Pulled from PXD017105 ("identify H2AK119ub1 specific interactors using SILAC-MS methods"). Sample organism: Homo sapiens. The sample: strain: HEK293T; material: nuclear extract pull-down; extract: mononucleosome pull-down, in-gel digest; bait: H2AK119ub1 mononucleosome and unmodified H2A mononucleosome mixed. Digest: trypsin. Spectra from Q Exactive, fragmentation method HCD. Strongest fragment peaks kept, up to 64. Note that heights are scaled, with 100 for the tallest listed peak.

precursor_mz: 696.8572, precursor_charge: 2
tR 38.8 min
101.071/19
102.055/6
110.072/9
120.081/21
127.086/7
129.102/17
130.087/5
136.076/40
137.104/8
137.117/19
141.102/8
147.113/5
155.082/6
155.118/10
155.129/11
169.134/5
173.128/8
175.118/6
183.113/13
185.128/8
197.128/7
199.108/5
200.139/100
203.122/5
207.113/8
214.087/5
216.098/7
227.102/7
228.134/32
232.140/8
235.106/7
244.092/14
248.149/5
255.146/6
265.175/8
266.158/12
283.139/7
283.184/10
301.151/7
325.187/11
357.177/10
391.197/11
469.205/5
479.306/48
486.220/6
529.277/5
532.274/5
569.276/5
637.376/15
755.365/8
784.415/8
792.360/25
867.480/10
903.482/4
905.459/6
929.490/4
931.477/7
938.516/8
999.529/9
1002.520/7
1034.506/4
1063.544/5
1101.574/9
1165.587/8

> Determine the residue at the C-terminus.
K, that is, lysine.

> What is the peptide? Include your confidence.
{"NIYAFM(ox)GTPVQK(+8)": "99%"}

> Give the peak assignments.
101.071: imm Q | 120.081: imm F | 136.076: imm Y | 137.117: y1-18 | 155.129: y1 | 169.134: internal PV-28 | 197.128: internal PV | 199.108: internal TP | 200.139: a2 | 207.113: internal YA-28 | 228.134: b2 | 235.106: internal YA | 265.175: y2-18 | 266.158: y2-17 | 283.184: y2 | 325.187: internal PVQ | 391.197: b3 | 479.306: y4 | 637.376: y6 | 784.415: y7 | 867.480: y8-64 | 931.477: y8 | 938.516: y9-64 | 1002.520: y9 | 1101.574: y10-64 | 1165.587: y10

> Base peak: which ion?
The annotation at m/z 200.139 is a2, which stands for the first 2 residues (NI), charge 1+, minus CO.